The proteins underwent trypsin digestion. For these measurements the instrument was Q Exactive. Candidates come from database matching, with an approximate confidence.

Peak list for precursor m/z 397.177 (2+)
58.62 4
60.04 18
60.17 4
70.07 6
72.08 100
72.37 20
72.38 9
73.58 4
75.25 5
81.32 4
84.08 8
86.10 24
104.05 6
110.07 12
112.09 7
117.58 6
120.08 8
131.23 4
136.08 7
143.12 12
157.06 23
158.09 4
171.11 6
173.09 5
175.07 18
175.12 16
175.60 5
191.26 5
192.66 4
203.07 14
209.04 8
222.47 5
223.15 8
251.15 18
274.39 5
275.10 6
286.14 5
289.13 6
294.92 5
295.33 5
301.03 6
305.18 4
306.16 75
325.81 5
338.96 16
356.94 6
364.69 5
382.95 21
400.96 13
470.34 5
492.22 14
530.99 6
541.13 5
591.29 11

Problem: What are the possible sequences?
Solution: SDVADMR
ID confidence: firm

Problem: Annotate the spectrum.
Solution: a1 = 60.04 | immonium V = 72.08 | immonium M = 104.05 | immonium R-NH3 = 112.09 | int(VA-CO) = 143.12 | y1-NH3 = 158.09 | int(VA) = 171.11 | a2 = 175.07 | y1 = 175.12 | b2 = 203.07 | int(DVA) = 286.14 | y2-NH3 = 289.13 | y2 = 306.16 | y4 = 492.22 | y5 = 591.29

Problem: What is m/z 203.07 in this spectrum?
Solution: What appears at m/z 203.07 is b2, namely the first 2 residues (SD), charge 1+.